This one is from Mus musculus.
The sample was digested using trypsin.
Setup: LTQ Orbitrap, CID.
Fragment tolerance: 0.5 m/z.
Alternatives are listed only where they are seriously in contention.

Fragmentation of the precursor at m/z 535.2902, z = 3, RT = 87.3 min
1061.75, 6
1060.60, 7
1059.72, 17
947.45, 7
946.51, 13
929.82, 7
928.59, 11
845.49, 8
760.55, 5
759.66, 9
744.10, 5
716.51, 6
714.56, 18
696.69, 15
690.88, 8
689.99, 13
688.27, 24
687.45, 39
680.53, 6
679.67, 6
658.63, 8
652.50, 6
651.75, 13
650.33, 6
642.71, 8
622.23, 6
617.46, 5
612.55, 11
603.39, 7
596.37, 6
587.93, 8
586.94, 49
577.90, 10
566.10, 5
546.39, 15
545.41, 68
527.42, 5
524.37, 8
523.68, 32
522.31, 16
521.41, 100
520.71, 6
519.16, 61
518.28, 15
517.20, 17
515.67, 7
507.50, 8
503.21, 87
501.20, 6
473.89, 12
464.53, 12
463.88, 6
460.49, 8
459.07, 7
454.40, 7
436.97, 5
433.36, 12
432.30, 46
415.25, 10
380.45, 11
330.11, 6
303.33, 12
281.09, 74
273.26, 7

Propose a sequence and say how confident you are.
VLMQELMTLIEQR
Estimated confidence: near certain

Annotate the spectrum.
273.26	y4++
303.33	y2
380.45	y6++
432.30	y3
433.36	y3 isotope
454.40	b4-H2O
473.89	b8++
521.41	b9-H2O++
527.42	y4-H2O
545.41	y4
546.39	y4 isotope
577.90	b10-H2O++
586.94	b10++
642.71	b11-H2O++
651.75	b11++
658.63	y5
687.45	y11-H2O++
696.69	y11++
714.56	b6
759.66	y6
760.55	y6 isotope
845.49	b7
928.59	b8-H2O
946.51	b8
947.45	b8 isotope
1059.72	b9
1060.60	b9 isotope

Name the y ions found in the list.
y2, y3, y4, y5, y6 and y11.